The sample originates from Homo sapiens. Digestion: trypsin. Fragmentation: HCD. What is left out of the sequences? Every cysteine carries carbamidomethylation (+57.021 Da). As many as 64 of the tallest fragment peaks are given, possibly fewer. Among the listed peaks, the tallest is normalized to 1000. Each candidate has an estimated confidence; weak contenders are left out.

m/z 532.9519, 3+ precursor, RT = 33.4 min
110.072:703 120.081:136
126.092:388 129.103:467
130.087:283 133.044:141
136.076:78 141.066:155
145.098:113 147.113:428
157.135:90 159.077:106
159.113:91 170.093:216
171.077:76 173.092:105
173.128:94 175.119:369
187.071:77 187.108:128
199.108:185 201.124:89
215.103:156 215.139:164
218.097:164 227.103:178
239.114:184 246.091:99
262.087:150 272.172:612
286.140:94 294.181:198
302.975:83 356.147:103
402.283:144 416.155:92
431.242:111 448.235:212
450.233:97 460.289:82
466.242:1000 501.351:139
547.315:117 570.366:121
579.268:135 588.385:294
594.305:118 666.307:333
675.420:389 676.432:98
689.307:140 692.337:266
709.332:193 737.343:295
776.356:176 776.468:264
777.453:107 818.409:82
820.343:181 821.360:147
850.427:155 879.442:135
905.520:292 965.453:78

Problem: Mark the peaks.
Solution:
H immonium: 110.072
y_1-H2O: 129.103
y_1-NH3: 130.087
y_1: 147.113
b_2: 239.114
int(PEE): 356.147
y_3: 402.283
b_4-H2O: 448.235
b_4: 466.242
y_4: 501.351
y_5: 588.385
y_6: 675.420
b_6: 692.337
y_7: 776.468

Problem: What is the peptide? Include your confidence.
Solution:
* HTLNPEETSSVVRK	near certain

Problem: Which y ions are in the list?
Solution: y1, y3, y4, y5, y6 and y7.

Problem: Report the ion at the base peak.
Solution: At m/z 466.242: b_4, corresponding to the first 4 residues (HTLN), charge 1+.

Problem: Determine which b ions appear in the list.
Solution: b2, b4 and b6.